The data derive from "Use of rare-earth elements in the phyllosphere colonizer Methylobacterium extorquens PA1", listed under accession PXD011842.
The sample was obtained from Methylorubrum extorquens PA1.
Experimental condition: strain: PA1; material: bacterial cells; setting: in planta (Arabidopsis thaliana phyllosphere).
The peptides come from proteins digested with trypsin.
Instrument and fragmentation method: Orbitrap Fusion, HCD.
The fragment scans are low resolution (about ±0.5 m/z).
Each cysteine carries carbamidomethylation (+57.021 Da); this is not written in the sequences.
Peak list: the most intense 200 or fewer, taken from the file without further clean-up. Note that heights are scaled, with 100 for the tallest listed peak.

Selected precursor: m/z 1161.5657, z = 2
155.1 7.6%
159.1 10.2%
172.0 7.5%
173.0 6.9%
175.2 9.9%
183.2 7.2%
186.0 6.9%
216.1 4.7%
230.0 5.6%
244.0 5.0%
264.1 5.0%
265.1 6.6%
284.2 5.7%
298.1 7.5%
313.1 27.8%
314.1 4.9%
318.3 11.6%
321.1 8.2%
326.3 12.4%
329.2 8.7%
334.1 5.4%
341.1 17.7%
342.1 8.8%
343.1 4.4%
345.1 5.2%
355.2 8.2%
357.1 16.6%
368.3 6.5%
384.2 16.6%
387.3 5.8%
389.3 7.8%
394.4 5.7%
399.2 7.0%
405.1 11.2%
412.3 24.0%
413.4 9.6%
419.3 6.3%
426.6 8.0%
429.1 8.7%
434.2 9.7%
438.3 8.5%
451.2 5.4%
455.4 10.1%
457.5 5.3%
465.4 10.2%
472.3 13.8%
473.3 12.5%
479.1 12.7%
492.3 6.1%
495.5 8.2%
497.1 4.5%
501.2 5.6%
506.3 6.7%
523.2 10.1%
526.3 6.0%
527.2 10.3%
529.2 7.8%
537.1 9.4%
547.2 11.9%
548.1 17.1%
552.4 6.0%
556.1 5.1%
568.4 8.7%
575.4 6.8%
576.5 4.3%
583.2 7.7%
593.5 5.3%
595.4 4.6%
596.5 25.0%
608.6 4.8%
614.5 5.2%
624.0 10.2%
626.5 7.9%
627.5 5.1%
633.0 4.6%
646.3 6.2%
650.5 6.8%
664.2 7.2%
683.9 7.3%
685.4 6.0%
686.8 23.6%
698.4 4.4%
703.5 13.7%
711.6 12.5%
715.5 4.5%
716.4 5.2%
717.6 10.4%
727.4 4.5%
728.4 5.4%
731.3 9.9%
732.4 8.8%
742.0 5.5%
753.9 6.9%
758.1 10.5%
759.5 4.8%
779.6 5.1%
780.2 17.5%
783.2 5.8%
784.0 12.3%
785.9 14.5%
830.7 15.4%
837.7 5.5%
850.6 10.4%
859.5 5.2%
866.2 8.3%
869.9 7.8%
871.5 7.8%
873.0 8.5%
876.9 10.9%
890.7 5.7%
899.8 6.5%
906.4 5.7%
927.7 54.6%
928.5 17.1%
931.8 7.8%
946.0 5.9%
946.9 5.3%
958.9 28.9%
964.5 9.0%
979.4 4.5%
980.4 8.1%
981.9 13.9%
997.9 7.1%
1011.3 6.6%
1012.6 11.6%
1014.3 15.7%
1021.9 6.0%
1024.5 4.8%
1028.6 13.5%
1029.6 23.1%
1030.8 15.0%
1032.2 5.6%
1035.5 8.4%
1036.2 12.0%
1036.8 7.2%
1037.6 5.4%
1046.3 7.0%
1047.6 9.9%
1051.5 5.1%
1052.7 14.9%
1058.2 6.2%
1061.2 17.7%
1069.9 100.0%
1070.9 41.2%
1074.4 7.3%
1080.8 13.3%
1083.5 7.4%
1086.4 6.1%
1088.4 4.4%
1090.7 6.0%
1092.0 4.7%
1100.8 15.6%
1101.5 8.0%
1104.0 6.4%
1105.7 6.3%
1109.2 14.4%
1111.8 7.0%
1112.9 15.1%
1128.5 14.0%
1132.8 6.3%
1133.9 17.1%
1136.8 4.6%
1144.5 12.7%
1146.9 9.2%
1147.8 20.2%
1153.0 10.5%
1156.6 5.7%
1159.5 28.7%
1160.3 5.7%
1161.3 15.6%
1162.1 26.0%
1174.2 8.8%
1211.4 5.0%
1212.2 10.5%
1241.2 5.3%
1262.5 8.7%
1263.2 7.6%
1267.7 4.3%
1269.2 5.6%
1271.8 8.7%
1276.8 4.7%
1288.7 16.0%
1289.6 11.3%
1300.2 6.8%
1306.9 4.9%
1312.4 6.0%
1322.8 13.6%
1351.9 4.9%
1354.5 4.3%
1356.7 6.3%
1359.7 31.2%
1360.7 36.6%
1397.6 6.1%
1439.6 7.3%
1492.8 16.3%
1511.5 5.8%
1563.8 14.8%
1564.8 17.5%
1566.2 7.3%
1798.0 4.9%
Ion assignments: 159.1 -> imm W, 175.2 -> y1, 387.3 -> y3, 568.4 -> a6, 596.5 -> b6, 715.5 -> y6, 759.5 -> b7, 830.7 -> y7, 927.7 -> y8, 928.5 -> y8 M+1, 1028.6 -> y9, 1069.9 -> y19 2+, 1159.5 -> y10, 1160.3 -> y10 M+1, 1276.8 -> b12-H2O, 1288.7 -> y11, 1289.6 -> y11 M+1, 1359.7 -> y12, 1492.8 -> b14, 1563.8 -> y14, 1564.8 -> y14 M+1, 1798.0 -> y16
Peptide call: IAPGWAYGFAEMTPDQAEVIR
Estimated probability: 99%
Modified residues: none
Intensity explained: 20%
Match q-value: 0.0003
Source protein: N-acetyl-gamma-glutamyl-phosphate reductase (argC, A0A1S1P5A1)
Species: Methylorubrum extorquens
Neutral mass: 2321.117 Da
Residues the ladder does not order: I1-A2, P3-W5, G8-F9, Q16-E18, V19-I20